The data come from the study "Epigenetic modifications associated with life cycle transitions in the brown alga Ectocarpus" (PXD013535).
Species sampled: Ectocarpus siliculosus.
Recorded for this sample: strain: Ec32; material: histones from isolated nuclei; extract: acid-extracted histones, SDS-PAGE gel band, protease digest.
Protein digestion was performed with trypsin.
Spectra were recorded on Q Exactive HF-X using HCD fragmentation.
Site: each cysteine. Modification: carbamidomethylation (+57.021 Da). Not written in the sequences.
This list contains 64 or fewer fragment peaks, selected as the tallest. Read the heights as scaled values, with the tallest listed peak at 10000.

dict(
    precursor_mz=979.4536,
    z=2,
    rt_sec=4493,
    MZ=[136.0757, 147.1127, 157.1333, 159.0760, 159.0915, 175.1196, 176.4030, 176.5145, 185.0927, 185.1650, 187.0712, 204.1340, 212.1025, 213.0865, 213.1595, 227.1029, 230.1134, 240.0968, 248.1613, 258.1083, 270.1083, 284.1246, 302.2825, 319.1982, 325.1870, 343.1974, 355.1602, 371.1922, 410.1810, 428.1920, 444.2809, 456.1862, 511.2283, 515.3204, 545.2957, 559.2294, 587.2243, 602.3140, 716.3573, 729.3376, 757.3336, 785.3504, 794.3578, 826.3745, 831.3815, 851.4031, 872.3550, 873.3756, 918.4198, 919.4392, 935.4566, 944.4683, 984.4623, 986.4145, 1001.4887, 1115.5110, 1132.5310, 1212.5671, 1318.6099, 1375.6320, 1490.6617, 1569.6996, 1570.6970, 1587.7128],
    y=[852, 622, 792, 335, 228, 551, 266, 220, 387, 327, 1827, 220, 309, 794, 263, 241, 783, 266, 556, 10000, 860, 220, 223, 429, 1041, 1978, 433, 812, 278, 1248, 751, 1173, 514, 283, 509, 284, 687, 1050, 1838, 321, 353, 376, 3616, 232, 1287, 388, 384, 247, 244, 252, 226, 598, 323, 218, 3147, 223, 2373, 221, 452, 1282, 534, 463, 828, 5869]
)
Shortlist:
1. ADAIPDGWMGLDNGPEATK, 99%
Modifications: none | Backbone bonds with an ion: 16 of 18 | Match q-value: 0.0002 | Precursor neutral mass: 1956.893 Da
Peak labels:
y(1)	147.1127
y(2)	248.1613
y(3)	319.1982
y(5)	545.2957
y(6)	602.3140
y(7)	716.3573
y(8)	831.3815
y(9)	944.4683
y(10)	1001.4887
y(11)	1132.5310
y(12)	1318.6099
y(13)	1375.6320
y(14)	1490.6617
y(15)	1587.7128
y(15)++	794.3578
b(2)	187.0712
b(3)	258.1083
b(4)	371.1922
b(8)	826.3745
y(10)-NH3	984.4623
y(11)-NH3	1115.5110
y(15)-H2O	1569.6996
y(15)-NH3	1570.6970
y(15)-H2O++	785.3504
b(3)-H2O	240.0968
a(2)	159.0760
a(3)	230.1134
a(4)	343.1974
int PD-CO	185.0927
int PD	213.0865
int PE	227.1029
int PDG	270.1083
int GPE	284.1246
int GPEA	355.1602
int PDGW	456.1862
int PDGWM	587.2243
imm(W)	159.0915